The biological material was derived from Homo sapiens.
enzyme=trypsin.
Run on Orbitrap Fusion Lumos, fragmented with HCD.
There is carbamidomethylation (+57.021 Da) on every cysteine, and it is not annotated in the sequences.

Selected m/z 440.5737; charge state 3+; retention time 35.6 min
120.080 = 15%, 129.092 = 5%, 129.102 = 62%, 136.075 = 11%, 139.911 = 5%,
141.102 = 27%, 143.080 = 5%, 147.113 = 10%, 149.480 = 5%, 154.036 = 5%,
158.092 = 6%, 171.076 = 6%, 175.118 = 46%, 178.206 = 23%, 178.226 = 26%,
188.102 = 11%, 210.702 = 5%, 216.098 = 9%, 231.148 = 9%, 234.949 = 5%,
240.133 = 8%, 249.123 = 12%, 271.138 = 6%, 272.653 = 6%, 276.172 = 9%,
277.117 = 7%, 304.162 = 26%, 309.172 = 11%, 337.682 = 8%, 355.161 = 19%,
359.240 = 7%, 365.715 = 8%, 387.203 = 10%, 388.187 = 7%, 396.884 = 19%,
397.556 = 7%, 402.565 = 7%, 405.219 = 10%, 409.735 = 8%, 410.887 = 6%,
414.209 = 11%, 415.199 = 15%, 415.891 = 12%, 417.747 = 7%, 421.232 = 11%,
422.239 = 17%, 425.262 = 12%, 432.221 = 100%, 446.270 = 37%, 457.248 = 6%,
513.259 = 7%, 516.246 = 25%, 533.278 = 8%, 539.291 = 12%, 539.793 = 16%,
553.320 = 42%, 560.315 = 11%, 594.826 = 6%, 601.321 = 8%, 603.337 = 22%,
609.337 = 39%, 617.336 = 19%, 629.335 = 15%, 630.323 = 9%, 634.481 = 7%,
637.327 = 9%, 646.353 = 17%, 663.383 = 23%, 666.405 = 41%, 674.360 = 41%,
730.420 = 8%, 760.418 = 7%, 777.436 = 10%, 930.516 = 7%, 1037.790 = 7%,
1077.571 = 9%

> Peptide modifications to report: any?
Yes, namely a diglycine remnant of ubiquitin on K6.

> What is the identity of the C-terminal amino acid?
Arginine (R)

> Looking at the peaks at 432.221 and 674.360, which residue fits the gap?
Subtraction gives 242.139, which matches the residue mass of lysine (K) with a diglycine remnant of ubiquitin (242.138).

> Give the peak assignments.
y1 +R (175.12); y2 +E (304.16); y3 +Q (432.22); y4 +K[GG] (674.36); y4++ (337.68); b2 +KF (276.17); b3 +E (405.22); b4 +Q (533.28); b5 +L (646.35); y1-NH3 (158.09); y3-H2O (414.21); y3-NH3 (415.20); b3-H2O (387.20); b3-NH3 (388.19); b4-NH3 (516.25); b5-NH3 (629.34); Imm-F (120.08)

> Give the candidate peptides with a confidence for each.
* KFEQLK[GG]QER 99%

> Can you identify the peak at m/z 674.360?
mz=674.360; ion=y4; description=the last 4 residues (KQER), charge 1+

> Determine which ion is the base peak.
The signal at m/z 432.221 corresponds to y3, namely the last 3 residues (QER), charge 1+.

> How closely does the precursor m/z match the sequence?
The m/z calculates to 440.5737, so the error is -0.1 ppm.